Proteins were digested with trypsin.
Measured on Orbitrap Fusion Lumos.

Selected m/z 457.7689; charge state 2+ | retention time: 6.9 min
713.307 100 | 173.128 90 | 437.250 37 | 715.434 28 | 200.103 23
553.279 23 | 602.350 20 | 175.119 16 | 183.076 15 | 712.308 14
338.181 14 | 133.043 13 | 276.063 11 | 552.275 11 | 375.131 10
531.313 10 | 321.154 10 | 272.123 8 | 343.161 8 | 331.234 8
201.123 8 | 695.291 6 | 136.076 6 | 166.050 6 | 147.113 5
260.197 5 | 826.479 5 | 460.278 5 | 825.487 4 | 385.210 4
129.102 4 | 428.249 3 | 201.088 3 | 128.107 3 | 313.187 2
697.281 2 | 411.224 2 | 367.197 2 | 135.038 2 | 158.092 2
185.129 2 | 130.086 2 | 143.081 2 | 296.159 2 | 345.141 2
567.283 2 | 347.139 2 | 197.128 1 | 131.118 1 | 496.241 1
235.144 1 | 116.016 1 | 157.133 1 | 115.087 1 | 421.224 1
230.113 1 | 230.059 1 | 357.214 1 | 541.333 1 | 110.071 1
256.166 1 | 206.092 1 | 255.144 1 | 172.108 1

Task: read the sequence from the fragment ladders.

The precursor's neutral mass is 913.523 Da, given m/z 457.7689 and charge 2+.

y ions: C-terminus first, starting mass water plus a proton (19.018):
y1 147.113: +128.095 = K
y2 260.197: +113.084 = L/I
y3 331.234: +71.037 = A
y4 460.278: +129.044 = E
y5 531.313: +71.035 = A
y6 602.350: +71.037 = A
y7 715.434: +113.084 = L/I
What remains between the final y ion and the whole peptide (MH+)? 199.10 = maybe A + Q; order not shown

Beginning at a proton (1.007), read the b ions from the N-terminus:
b2 200.103: +199.096 = maybe A + Q; order not shown
b3 313.187: +113.084 = L/I

What the steps support is <199.096>LAAEALK; they leave the rest open. I and L are not distinguished.

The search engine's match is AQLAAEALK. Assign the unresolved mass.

The gap of 199.096 is AQ, calculated 199.096.
Total: 913.523 Da calculated, 913.523 Da from the precursor.

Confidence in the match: confident, 99%
Peak assignments: 129.10 [y1-H2O], 130.09 [y1-NH3], 147.11 [y1], 172.11 [a2], 183.08 [b2-NH3], 200.10 [b2], 256.17 [internal-LAA], 260.20 [y2], 272.12 [internal-AAE], 296.16 [b3-NH3], 313.19 [b3], 331.23 [y3], 343.16 [internal-AAEA], 367.20 [b4-NH3], 385.21 [internal-LAAE], 437.25 [b5-H2O], 460.28 [y4], 531.31 [y5], 602.35 [y6], 715.43 [y7], 825.49 [y8-H2O]